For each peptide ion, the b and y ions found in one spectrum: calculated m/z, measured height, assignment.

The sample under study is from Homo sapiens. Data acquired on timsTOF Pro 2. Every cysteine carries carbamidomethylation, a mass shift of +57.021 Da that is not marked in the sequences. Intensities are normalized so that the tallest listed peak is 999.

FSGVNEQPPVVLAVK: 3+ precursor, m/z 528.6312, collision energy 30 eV
246.18 327 y2
292.13 553 b3
317.22 801 y3
363.25 299 y7^2
391.20 352 b4
411.78 286 y8^2
430.30 405 y4
505.24 999 b5
529.37 430 y5
628.44 635 y6
634.28 364 b6
725.49 320 y7
762.34 411 b7
822.54 603 y8
950.60 305 y9
1079.65 276 y10

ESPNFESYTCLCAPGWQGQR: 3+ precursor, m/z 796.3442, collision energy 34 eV
360.20 414 y3
414.71 999 y7^2
450.23 602 y8^2
488.26 475 y4
530.24 380 y9^2
575.25 617 b5
586.79 251 y10^2
666.80 339 y11^2
674.34 409 y5
704.29 373 b6
731.36 251 y6
791.32 122 b7
828.41 539 y7
842.37 390 y14^2
899.45 231 y8
906.89 261 y15^2
954.38 285 b8
1055.43 200 b9
1059.48 117 y9
1172.56 63 y10
1215.46 236 b10
1328.55 351 b11
1488.58 219 b12

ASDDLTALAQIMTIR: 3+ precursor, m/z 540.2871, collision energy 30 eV
389.25 999 y3
520.29 644 y4
633.38 834 y5
761.43 739 y6
774.41 438 y14^2
787.38 319 b8
832.47 620 y7
945.55 916 y8

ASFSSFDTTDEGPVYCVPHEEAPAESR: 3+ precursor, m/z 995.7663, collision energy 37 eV
393.18 763 b4
480.21 868 b5
843.35 497 b8
899.41 340 y16^2
944.40 999 b9
1059.43 361 b10
1071.97 649 y19^2
1122.52 523 y10
1253.55 565 y22^2
1298.05 669 b24^2

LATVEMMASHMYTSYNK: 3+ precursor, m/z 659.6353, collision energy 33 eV
261.16 737 y2
511.25 480 y4
612.30 344 y5
645.33 485 b6
666.79 699 y11^2
732.31 466 y12^2
775.36 548 y6
776.37 999 b7
796.83 766 y13^2
846.36 887 y14^2
896.89 451 y15^2
906.40 427 y7
915.90 126 b16^2
932.41 684 y16^2
1043.46 437 y8
1071.50 310 b10
1130.49 553 y9
1201.53 810 y10
1463.61 315 y12

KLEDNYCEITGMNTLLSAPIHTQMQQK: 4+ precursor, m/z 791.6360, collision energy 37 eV
371.23 509 b3
403.23 426 y3
486.26 528 b4
526.72 493 b8^2
534.27 474 y4
555.79 493 y9^2
600.30 770 b5
634.82 442 y11^2
662.33 643 y5
691.37 535 y12^2
747.91 999 y13^2
763.36 563 b6
763.38 356 y6
798.43 439 y14^2
835.36 277 b14^2
855.45 522 y15^2
900.44 207 y7
920.97 398 y16^2
949.48 175 y17^2
1000.01 414 y18^2
1052.44 334 b8
1110.57 232 y9
1121.07 805 y20^2
1165.52 315 b9
1251.60 318 b22^2
1266.57 267 b10
1268.64 426 y11
1323.59 153 b11

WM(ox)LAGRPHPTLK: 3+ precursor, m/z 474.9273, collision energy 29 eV
260.20 315 y2
334.12 677 b2
361.24 349 y3
366.19 315 b6^2
458.30 999 y4
488.79 514 y9^2
545.33 878 y10^2
595.36 310 y5
618.85 480 y11^2
692.41 142 y6
731.37 405 b6
905.53 447 y8
965.48 356 b8
976.57 346 y9
1089.65 119 y10